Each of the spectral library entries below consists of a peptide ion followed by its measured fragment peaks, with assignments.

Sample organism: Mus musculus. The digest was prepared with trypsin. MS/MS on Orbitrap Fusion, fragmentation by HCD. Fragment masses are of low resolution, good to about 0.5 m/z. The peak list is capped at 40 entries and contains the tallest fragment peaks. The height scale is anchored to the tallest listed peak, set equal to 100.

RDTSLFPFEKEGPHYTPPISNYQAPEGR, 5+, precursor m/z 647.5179
136.0	100	Imm-Y
173.1	10	?
229.7	33	y4++
232.2	15	y2
249.2	22	?
250.1	9	?
292.1	11	?
320.2	17	?
361.0	12	b6++
377.2	12	?
458.2	82	y4
459.1	25	y4 M+1
529.3	71	y5
530.3	19	y5 M+1
540.9	10	?
555.0	10	?
573.2	27	b5
574.3	11	b5 M+1
636.1	40	b16+++
657.3	40	y6
668.6	42	b17+++
692.5	16	?
700.8	19	b18+++
720.3	32	b6
738.6	18	b19+++
761.6	22	?
786.0	21	?
799.6	27	?
800.5	28	?
805.6	29	b21+++
811.0	13	?
820.4	23	y7
821.4	10	?
822.5	10	?
903.1	13	b15++
944.4	10	b16-H2O++
953.6	46	b16++
954.5	13	?
1141.7	16	b20-H2O++
1142.7	9	?
Match probability: 0.99

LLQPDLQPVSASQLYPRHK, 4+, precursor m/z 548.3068
129.0	44	y1-H2O
130.1	27	?
136.1	31	Imm-Y
159.1	29	?
169.1	27	?
199.1	40	a2
200.1	17	?
213.1	20	?
227.1	25	b2
258.1	18	?
272.2	25	?
284.2	19	y2
326.3	16	?
355.2	39	b3
409.2	22	?
454.2	14	?
456.3	15	?
461.9	24	y12+++
485.5	17	?
486.4	15	?
537.2	32	y4
541.1	40	?
567.2	24	b5
580.4	66	y15+++
593.9	44	y10++
647.2	22	?
651.4	25	?
679.4	42	?
680.4	32	?
692.0	100	y12++
693.0	27	?
700.4	22	y5
701.5	16	?
705.9	36	?
706.9	17	?
747.4	19	?
811.1	16	?
812.0	15	?
868.4	16	?
869.4	17	?
Match probability: 0.99

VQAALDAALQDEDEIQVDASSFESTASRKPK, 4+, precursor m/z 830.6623
136.1	12	?
211.1	21	b2-NH3
228.1	22	b2
242.2	12	b5++
244.1	18	y2
245.0	12	?
299.2	11	b3
370.4	16	b4
371.2	16	?
647.3	12	?
669.3	17	b7
698.4	18	y13++
740.4	43	b8
741.4	15	b8 M+1
756.1	37	y14++
760.4	19	?
805.6	60	y15++
861.1	33	y23+++
869.6	100	y16++
870.5	21	?
887.4	19	?
917.6	17	?
925.8	19	y17++
926.5	41	?
950.4	21	?
981.7	19	b10 or y18-H2O++
990.7	26	y18++
1013.0	11	?
1045.7	23	?
1048.2	48	y19++
1049.3	18	?
1112.7	29	y20++
1113.6	17	?
1161.6	16	?
1170.3	78	y21++
1171.3	32	?
1225.8	33	b12
1226.6	14	b12 M+1
1234.3	47	y22++
1290.9	11	y23++
Match probability: 0.99